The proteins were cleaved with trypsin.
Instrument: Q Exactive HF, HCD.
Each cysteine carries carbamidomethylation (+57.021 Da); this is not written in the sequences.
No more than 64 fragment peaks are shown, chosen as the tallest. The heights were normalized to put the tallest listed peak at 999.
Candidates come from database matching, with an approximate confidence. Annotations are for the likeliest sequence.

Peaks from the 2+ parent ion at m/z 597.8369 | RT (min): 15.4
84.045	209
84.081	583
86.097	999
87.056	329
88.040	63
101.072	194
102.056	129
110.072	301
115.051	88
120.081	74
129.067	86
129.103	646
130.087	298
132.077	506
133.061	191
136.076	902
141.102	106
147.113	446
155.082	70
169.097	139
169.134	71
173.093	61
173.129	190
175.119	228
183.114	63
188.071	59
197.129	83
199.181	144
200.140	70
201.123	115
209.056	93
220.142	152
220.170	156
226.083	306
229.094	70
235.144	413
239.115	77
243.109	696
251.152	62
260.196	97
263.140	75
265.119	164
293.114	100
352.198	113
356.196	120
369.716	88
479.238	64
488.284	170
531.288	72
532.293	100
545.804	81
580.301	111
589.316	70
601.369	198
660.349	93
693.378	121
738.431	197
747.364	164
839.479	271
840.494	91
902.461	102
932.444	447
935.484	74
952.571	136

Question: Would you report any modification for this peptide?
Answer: No modification to report.

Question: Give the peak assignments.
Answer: 84.045 -> imm(Q-NH3), 84.081 -> imm(K-NH3), 86.097 -> imm(L/I), 87.056 -> a1, 101.072 -> imm(Q), 110.072 -> imm(H), 129.103 -> y1-H2O, 130.087 -> y1-NH3, 147.113 -> y1, 226.083 -> b2-NH3, 243.109 -> b2, 260.196 -> y2, 352.198 -> int ITH, 356.196 -> b3, 369.716 -> y6^2, 479.238 -> int HLNN, 488.284 -> y4, 532.293 -> y9-NH3^2, 589.316 -> precursor-NH3^2, 601.369 -> y5, 738.431 -> y6, 839.479 -> y7, 935.484 -> b8, 952.571 -> y8

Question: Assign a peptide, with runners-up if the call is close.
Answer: NQITHLNNLK (prob. 0.99)

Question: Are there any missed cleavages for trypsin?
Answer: No missed sites.